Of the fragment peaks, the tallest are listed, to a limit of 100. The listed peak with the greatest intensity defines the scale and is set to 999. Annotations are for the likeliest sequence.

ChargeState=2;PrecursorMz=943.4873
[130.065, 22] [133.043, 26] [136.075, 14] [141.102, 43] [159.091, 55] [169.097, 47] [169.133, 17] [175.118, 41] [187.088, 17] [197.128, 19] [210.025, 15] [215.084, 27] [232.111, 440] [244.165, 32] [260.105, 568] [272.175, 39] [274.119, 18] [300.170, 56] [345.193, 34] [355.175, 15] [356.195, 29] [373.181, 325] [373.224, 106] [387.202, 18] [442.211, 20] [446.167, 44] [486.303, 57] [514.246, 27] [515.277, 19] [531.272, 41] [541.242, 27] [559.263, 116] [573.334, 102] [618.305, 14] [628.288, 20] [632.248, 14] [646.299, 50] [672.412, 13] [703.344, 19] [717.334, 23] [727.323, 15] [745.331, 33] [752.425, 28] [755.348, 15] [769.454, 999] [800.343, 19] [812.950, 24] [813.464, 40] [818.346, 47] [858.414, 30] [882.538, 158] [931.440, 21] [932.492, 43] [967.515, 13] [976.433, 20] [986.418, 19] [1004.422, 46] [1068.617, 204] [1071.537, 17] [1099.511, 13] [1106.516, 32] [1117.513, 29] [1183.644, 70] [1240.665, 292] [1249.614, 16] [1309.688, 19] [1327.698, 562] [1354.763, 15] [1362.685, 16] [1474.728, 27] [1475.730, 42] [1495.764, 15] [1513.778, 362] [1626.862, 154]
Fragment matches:
- 175.118: y1
- 486.303: y4
- 573.334: y5
- 769.454: y7
- 882.538: y8
- 1068.617: y9
- 1183.644: y10
- 1240.665: y11
- 1327.698: y12
- 1626.862: y14
- 260.105: b2
- 559.263: b4
- 646.299: b5
- 818.346: b7
- 1004.422: b8
- 1117.513: b9
- 356.195: y3-NH3
- 752.425: y7-NH3
- 1309.688: y12-H2O
- 628.288: b5-H2O
- 800.343: b7-H2O
- 986.418: b8-H2O
- 133.043: a1
- 232.111: a2
- 345.193: a3
- 531.272: a4
- 618.305: a5
- 976.433: a8
- 169.133: int. PV-CO
- 197.128: int. PV
- 272.175: int. LW-CO
- 274.119: int. WS
- 300.170: int. LW
- 387.202: int. LWS
- 446.167: int. WSGD
- 159.091: W immonium
Suggested sequence: C[Carbamidomethyl]VLWSGDWIPVSLPTR [99%]
Mods: carbamidomethylation on C1
Calculated mass: 1884.9556 Da
Bond coverage: 10 of 15
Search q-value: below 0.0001
From protein: Pyochelin synthetase PchF (pchF, Q9HWG4)
Location: 774-789
Organism: Pseudomonas aeruginosa

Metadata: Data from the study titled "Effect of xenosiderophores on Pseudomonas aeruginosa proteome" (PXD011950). The sample analysed here came from Pseudomonas aeruginosa PAO1. Sample conditions: strain: PAO1; material: cell lysate; medium: iron-starvation medium. Digested with trypsin. Data were collected on Q Exactive.